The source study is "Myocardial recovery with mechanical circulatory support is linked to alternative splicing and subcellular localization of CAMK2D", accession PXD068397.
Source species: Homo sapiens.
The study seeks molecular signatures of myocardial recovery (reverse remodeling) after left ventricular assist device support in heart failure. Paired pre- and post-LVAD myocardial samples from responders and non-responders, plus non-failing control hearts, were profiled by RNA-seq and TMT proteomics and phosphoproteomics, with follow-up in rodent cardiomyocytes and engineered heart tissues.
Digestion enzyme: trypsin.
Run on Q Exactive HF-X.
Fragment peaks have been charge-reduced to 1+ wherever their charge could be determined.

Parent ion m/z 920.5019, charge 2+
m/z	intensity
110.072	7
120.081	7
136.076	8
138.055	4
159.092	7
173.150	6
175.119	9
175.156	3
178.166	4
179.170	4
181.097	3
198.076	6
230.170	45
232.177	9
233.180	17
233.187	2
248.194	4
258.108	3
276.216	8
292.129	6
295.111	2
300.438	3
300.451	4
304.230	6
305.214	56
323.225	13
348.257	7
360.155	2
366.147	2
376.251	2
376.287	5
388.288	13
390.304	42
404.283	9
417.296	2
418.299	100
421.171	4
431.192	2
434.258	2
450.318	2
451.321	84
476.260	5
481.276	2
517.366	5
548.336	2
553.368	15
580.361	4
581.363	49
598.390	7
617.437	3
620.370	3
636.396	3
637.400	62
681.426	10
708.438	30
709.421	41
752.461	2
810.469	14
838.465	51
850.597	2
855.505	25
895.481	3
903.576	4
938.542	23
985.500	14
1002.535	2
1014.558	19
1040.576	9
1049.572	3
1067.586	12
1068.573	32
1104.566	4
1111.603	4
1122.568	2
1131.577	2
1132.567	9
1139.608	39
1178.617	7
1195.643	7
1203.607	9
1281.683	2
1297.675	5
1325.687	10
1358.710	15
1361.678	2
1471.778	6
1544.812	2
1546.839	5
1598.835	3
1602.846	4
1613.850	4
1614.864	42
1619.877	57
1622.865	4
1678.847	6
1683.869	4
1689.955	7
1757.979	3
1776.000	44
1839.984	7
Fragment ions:
y1	451.321
y2	637.400
y3	708.438
y4	855.505
y5	1002.535
y6	1131.577
b1	418.299
b2	581.363
b3	709.421
b4	838.465
b5	985.500
b6	1132.567
b7	1203.607
y2-NH3	620.370
y5-CH4SO	938.542
y6-CH4SO	1067.586
y7-CH4SO	1195.643
y8-CH4SO	1358.710
b6-CH4SO	1068.573
b7-CH4SO	1139.608
b8-CH4SO	1325.687
a1	390.304
a2	553.368
a3	681.426
a4	810.469
a6	1104.566
int(QE)	258.108
int(YQ)	292.129
int(M(ox)F)	295.111
int(M(ox)FA)	366.147
int(YQE)	421.171
imm. F	120.081
imm. Y	136.076
imm. W	159.092
whole tag	305.214
Best candidate: (tmtpro)-LYQEM(ox)FAWK(tmtpro)
Probability: 99%
Mods: a TMTpro tag on the N-terminus, oxidation on M5 and a TMTpro tag on K9; Elemental formula: C75[13C]14H132N14[15N]4O21S; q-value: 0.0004; Protein match: Cytoplasmic dynein 1 heavy chain 1 (DYNC1H1, Q14204); Position in protein: 982-990; Species: Homo sapiens; Precursor neutral mass: 1838.989 Da